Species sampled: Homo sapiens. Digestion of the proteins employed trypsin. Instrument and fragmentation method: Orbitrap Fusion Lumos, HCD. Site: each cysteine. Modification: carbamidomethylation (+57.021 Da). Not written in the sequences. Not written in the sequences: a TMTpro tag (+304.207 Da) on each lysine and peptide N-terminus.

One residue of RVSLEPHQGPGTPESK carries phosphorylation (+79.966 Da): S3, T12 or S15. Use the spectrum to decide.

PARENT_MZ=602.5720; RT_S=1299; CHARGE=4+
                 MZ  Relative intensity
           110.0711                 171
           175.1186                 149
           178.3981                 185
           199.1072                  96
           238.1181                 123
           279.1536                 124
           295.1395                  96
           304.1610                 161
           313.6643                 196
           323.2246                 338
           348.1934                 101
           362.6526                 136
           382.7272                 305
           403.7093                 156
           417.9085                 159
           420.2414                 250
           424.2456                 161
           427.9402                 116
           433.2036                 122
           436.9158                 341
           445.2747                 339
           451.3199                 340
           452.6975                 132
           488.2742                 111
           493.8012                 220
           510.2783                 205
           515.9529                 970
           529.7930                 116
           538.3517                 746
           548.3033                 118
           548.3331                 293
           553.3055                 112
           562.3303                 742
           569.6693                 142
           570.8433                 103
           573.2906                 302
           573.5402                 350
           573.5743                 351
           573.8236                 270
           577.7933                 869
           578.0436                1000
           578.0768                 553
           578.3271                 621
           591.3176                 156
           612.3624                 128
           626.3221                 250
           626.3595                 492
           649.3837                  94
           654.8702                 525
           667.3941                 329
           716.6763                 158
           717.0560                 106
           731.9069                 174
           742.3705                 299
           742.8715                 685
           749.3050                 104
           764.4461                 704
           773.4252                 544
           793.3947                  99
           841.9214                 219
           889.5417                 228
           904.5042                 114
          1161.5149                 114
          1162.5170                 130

Ion(s) y2+ at 538.3517, y3+ at 667.3941 and y4+ at 764.4461: match for T12, no match for S15. The assignment to T12 agrees with b7++ at 562.3303, b8++ at 626.3595 and b9++ at 654.8702, while the assignment to S3 does not. The site is T12, that is, RVSLEPHQGPGT(+79.97)PESK.

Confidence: 99%
Fragment ions: 110.0711: imm(H), 382.7272: y4++, 417.9085: b8+++, 424.2456: y5-H3PO4++, 436.9158: b9+++, 445.2747: b5++, 451.3199: y1+, 488.2742: b11+++, 493.8012: b6++, 529.7930: y8-H3PO4++, 538.3517: y2+, 562.3303: b7++, 578.0768: precursor-H3PO4++++, 578.3271: precursor-H3PO4++++ 13C, 626.3595: b8++, 649.3837: y3-H2O+, 654.8702: b9++, 667.3941: y3+, 731.9069: b11++, 764.4461: y4+, 773.4252: b12-H3PO4++, 889.5417: b5+, 904.5042: y6-H3PO4+